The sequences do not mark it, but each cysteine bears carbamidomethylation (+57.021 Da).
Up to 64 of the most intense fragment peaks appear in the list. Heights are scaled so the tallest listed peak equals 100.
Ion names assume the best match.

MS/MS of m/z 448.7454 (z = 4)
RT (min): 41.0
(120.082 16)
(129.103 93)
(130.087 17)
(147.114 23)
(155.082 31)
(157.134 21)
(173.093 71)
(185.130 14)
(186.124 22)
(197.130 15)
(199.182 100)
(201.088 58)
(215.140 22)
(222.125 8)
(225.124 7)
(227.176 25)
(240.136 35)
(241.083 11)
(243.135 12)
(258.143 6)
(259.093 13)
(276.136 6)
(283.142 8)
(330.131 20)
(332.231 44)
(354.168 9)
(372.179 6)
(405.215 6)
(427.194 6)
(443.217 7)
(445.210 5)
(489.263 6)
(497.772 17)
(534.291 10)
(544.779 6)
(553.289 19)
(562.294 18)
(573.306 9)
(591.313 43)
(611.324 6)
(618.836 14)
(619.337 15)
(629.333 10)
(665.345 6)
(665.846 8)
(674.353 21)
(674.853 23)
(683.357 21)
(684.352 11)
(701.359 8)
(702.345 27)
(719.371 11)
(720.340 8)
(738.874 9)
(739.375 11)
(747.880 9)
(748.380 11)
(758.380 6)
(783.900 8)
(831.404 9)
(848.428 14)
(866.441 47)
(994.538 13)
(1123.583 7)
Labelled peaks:
mz,ion
147.114,y1
332.231,y3
534.291,y5
591.313,y6
719.371,y7
866.441,y8
994.538,y9
497.772,y9^2
1123.583,y10
562.294,y10^2
618.836,y11^2
683.357,y12^2
747.880,y13^2
227.176,b2
129.103,y1-H2O
130.087,y1-NH3
573.306,y6-H2O
701.359,y7-H2O
702.345,y7-NH3
848.428,y8-H2O
489.263,y9-NH3^2
553.289,y10-H2O^2
674.353,y12-H2O^2
738.874,y13-H2O^2
199.182,a2
157.134,int LA-CO
173.093,int AE-CO
185.130,int LA
186.124,int GK
201.088,int AE
215.140,int EI-CO
225.124,int EI-H2O
241.083,int EE-H2O
243.135,int EI
259.093,int EE
276.136,int FQ
330.131,int AEE
354.168,int EEI-H2O
372.179,int EEI
405.215,int EKF
443.217,int LAEE
120.082,imm. F
619.337,y11^2 M+1
674.853,y12-H2O^2 M+1
739.375,y13-H2O^2 M+1
748.380,y13^2 M+1
Possible sequences:
* LLAEEIEKFQGSDGKK (confidence 99%)
Modifications: none | Chemical formula: C79H130N20O27 | Calculated mass: 1790.9414 Da | Backbone bonds with an ion: 12 of 15 | Observed mass: 1790.952 Da | Residues whose order the peaks leave open: S12-D13, G14-K15

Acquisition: Sample from Homo sapiens. Proteolysis: trypsin. Fragment ions were generated by HCD.